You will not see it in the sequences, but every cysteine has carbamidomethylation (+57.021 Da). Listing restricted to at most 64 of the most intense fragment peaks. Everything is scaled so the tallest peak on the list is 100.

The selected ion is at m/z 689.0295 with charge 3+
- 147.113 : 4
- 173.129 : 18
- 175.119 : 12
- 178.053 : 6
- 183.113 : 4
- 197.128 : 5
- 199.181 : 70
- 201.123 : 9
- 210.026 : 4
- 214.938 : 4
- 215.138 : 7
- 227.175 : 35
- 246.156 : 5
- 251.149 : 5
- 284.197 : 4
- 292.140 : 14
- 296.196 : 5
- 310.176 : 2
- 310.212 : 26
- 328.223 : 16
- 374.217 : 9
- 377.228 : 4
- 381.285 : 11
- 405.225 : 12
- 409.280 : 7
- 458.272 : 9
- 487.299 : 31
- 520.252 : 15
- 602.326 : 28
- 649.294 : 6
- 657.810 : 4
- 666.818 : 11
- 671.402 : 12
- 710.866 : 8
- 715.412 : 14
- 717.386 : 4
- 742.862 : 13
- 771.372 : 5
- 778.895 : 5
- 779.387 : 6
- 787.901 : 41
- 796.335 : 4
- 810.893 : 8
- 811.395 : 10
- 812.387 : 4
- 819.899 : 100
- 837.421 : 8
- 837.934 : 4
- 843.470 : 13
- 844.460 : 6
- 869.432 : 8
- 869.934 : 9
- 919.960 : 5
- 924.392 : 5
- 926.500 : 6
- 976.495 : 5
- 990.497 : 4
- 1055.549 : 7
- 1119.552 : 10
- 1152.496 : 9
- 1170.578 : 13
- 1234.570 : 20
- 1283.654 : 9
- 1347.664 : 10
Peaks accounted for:
ion	m/z
y1 +R	175.119
y2 +A	246.156
y3 +Q	374.217
y4 +I	487.299
y5 +D	602.326
y6 +L	715.412
y7 +Q	843.470
y8 +M[+15.9949]	990.497
y9 +E	1119.552
y10 +D	1234.570
y11 +L	1347.664
y12(2+) +H	742.862
y13(2+) +G	771.372
y14(2+) +P	819.899
y15(2+) +V	869.432
y16(2+) +T	919.960
y17(2+) +L	976.495
b2 +IL	227.175
b3 +T	328.223
y8-CH4SO	926.500
y9-CH4SO	1055.549
y10-CH4SO	1170.578
y11-CH4SO	1283.654
y12-CH4SO(2+)	710.866
y14-CH4SO(2+)	787.901
y14-H2O(2+)	810.893
y14-NH3(2+)	811.395
b3-H2O	310.212
b4-H2O	409.280
b15-NH3(2+)	837.934
a2	199.181
int(TV-CO)	173.129
int(TV-H2O)	183.113
int(VP)	197.128
int(TV)	201.123
int(LT)	215.138
int(HL)	251.149
int(PGH)	292.140
int(PGHL)	405.225
int(PGHLD)	520.252
int(PGHLDE)	649.294
y15(2+) 13C	869.934
Interpretation: ILTVPGHLDEM[+15.9949]QLDIQAR 99%
Chemical formula: C89H149N25O29S
Monoisotopic mass: 2064.0674 Da
Mass error: -0.3 ppm
Matched intensity: 83%
Precursor neutral mass: 2064.067 Da
Order taken from the database: none

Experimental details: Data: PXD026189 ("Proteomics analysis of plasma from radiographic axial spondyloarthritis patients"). The sample is from Homo sapiens. Conditions of this sample: material: depleted plasma; treatment: adalimumab; clinical group: axial spondyloarthritis, non-responder. Protein digestion was performed with trypsin. Measured on Q Exactive HF.